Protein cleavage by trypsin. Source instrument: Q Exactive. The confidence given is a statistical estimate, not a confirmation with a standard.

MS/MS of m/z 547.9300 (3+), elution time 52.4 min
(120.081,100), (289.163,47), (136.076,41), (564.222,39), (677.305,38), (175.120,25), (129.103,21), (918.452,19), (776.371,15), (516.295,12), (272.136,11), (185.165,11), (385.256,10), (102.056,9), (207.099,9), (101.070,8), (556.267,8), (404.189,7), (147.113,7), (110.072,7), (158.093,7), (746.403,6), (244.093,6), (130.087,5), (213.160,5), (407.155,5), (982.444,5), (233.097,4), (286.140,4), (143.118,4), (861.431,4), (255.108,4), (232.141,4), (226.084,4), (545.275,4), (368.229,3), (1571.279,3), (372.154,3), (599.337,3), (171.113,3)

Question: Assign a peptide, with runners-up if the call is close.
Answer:
* LAQNEYFVLC(+57.02)DNR (0.99)

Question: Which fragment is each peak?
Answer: y1 +R at 175.12; y2 +N at 289.16; y3 +D at 404.19; y4 +C(+57.02) at 564.22; y5 +L at 677.31; y6 +V at 776.37; y1-NH3 at 158.09; y2-NH3 at 272.14; VL-CO internal at 185.17; VL internal at 213.16; NE-H2O internal at 226.08; NE internal at 244.09; QNE internal at 372.15; NEY internal at 407.16; imm. Q at 101.07; imm. E at 102.06; imm. F at 120.08; imm. Y at 136.08

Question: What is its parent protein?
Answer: Signal peptidase I (lepB, A0AAE6M7P8, Treponema phagedenis), residues 189 to 201.

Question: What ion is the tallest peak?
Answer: m/z 120.081: imm. F, the immonium ion of phenylalanine.